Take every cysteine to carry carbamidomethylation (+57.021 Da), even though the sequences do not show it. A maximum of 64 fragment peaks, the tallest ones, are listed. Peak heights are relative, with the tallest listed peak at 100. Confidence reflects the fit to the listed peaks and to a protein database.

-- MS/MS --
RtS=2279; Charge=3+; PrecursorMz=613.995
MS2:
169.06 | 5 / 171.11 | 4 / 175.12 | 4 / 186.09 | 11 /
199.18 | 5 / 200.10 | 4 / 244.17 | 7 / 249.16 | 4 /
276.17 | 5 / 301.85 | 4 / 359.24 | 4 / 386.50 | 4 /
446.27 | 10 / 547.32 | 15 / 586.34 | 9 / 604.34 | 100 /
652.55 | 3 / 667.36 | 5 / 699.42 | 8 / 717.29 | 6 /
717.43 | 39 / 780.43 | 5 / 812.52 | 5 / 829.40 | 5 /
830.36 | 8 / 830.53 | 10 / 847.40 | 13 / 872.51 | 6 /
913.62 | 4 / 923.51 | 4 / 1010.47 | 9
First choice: ANAQYEGLYLLGTSIAR (0.99)
Modifications: none; Monoisotopic mass: 1838.9527 Da; Explained intensity: 74%; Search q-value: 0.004; Observed mass: 1838.963 Da
Peak assignments:
| m/z | ion |
|---|---|
| 169.06 | b2-NH3 |
| 171.11 | int(GL) |
| 175.12 | y1 |
| 186.09 | b2 |
| 200.10 | int(AQ) |
| 359.24 | y3 |
| 446.27 | y4 |
| 547.32 | y5 |
| 604.34 | y6 |
| 699.42 | y7-H2O |
| 717.29 | b7-NH3 |
| 717.43 | y7 |
| 830.36 | b8-NH3 |
| 847.40 | b8 |
| 1010.47 | b9 |

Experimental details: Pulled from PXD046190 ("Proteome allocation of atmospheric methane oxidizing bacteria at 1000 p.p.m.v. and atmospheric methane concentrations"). The study covers Methylocystis rosea SV97 and Methylocapsa palsarum. The study asks how atmospheric methane-oxidizing bacteria adjust their proteome to grow on air. Filter cultures of three strains (Methylocapsa gorgona MG08, Methylocystis rosea SV97, Methylocapsa palsarum NE2) were grown on air (~1.9 p.p.m.v. CH4) for seven months or on ~1000 p.p.m.v. CH4 in air for two weeks. Their proteomes were compared by label-free LC-MS/MS. Conditions of this sample: strain: MG08; material: cells from filter culture. The sample was digested using trypsin. Peptides were fragmented with HCD and the spectra were recorded on Orbitrap Exploris 480.